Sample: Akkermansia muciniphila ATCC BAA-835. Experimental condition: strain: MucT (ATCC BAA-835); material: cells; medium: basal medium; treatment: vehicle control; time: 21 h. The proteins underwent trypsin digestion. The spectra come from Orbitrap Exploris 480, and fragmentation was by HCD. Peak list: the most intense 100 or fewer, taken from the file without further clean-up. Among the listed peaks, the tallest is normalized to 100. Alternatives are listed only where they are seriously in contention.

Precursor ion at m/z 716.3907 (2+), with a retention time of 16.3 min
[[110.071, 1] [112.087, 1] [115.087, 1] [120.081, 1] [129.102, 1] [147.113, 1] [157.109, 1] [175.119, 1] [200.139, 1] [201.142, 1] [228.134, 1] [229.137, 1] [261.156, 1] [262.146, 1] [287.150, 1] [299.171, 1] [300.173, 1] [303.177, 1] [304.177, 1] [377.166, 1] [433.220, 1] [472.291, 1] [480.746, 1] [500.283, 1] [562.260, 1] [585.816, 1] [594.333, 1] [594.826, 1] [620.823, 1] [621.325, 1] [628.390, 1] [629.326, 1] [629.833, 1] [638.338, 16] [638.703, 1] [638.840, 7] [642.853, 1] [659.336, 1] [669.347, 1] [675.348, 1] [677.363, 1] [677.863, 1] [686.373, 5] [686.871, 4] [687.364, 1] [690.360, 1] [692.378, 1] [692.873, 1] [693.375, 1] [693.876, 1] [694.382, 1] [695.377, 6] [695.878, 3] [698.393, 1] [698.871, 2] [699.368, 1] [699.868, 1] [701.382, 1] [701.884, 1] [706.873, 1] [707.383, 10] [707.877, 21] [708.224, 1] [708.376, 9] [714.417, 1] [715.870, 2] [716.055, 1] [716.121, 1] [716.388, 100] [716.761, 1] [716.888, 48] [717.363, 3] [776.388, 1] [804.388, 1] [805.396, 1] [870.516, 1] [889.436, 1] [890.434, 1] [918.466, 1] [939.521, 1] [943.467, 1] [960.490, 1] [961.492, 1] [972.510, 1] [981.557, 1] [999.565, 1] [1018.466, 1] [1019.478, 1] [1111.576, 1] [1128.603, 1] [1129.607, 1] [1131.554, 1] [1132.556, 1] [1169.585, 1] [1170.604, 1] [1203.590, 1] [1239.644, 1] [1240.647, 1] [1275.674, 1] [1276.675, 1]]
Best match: FREELERPLSR
Estimated confidence: 99%
Other possibilities: n/a
Molecular formula: C62H102N20O19
Calculated mass: 1430.7630 Da
Precursor mass error: +2.7 ppm
Matched intensity: 76%
Bond coverage: 9 of 10
Protein match: Polyphosphate kinase-2-related domain-containing protein (Amuc_0478, B2UNU6)
Taxon: Akkermansia muciniphila
Annotated peaks: 112.087 (R-NH3 immonium), 120.081 (F immonium), 157.109 (y1-H2O), 175.119 (y1), 287.150 (b2-NH3), 304.177 (b2), 433.220 (b3), 472.291 (y4), 480.746 (b7++), 500.283 (y8++), 562.260 (b4), 585.816 (b9++), 620.823 (b10-NH3++), 621.325 (b10-NH3++ M+1), 628.390 (y5), 629.326 (b10++), 629.833 (b10++ M+1), 642.853 (y10++), 675.348 (b5), 707.383 (precursor-H2O++), 707.877 (precursor-NH3++), 708.376 (precursor-NH3++ M+1), 716.388 (precursor++), 716.888 (precursor++ M+1), 776.388 (a6), 804.388 (b6), 805.396 (b6 M+1), 870.516 (y7), 943.467 (b7-NH3), 960.490 (b7), 961.492 (b7 M+1), 981.557 (y8-H2O), 999.565 (y8), 1111.576 (y9-NH3), 1128.603 (y9), 1129.607 (y9 M+1), 1239.644 (b10-H2O), 1240.647 (b10-H2O M+1)